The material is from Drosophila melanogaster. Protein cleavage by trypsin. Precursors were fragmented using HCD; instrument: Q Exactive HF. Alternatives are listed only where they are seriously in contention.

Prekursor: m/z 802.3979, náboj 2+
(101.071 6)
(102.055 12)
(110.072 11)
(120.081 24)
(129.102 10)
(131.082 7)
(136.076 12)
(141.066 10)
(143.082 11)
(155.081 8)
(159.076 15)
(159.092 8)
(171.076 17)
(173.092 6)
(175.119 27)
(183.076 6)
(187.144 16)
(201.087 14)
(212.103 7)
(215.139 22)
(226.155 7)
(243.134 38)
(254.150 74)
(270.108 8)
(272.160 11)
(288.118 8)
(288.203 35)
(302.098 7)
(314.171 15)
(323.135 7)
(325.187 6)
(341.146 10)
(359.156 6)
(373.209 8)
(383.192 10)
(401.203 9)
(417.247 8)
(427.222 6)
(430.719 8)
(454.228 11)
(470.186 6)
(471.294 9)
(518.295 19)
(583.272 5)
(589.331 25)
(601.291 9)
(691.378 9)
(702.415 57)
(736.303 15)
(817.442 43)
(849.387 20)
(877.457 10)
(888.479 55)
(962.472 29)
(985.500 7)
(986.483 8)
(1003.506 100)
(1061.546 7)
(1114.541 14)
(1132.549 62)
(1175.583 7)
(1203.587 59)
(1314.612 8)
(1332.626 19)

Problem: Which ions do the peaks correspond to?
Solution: 1003.506 (y9), 254.150 (b3-H2O), 1132.549 (y10), 1203.587 (y11), 702.415 (y6), 888.479 (y8), 817.442 (y7), 243.134 (LE internal), 288.203 (y2), 175.119 (y1), 589.331 (y5), 215.139 (TL internal), 518.295 (y4), 1332.626 (y12), 187.144 (TL-CO internal), 314.171 (LEA internal), 159.076 (b2), 201.087 (EA internal), 1114.541 (y10-H2O), 102.055 (Imm-E), 272.160 (b3), 454.228 (b5-H2O), 141.066 (b2-H2O), 383.192 (b4-H2O), 401.203 (b4), 373.209 (a4), 1314.612 (y12-H2O), 417.247 (y3), 155.081 (AT-H2O internal), 986.483 (y9-NH3), 302.098 (N[+0.9840]AD internal), 131.082 (a2), 985.500 (y9-H2O), 173.092 (AT internal), 183.076 (EA-H2O internal), 583.272 (b6-H2O)

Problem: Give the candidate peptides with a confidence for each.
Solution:
* GTLEAEN[+0.9840]ADLATELR 0.99

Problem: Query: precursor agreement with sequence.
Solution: theoretical_mz=802.3941; error=+4.7 ppm.

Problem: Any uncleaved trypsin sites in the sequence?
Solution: None were missed.

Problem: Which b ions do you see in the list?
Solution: b2, b3 and b4.

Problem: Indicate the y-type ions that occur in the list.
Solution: y1, y2, y3, y4, y5, y6, y7, y8, y9, y10, y11 and y12.